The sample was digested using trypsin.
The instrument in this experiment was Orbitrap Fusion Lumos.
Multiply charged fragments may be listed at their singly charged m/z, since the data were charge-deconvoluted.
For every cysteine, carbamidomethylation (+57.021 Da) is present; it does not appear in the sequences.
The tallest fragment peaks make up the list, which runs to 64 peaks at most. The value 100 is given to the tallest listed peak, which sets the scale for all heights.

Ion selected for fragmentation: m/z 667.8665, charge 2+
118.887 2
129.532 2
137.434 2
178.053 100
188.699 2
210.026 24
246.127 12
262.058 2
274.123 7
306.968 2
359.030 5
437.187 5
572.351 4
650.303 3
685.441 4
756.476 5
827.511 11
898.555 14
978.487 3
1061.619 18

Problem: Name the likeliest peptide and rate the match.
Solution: CLYAAAITAKPR 99%

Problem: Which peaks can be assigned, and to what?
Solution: {"246.127": "a2", "274.123": "b2", "437.187": "b3", "572.351": "y5", "650.303": "b6", "685.441": "y6", "756.476": "y7", "827.511": "y8", "898.555": "y9", "1061.619": "y10"}

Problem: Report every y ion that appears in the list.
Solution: y5, y6, y7, y8, y9 and y10.

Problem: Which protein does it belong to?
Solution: Eukaryotic translation elongation factor 2 (eEF2, P13060), residues 714 to 725.

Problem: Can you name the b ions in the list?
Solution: b2, b3 and b6.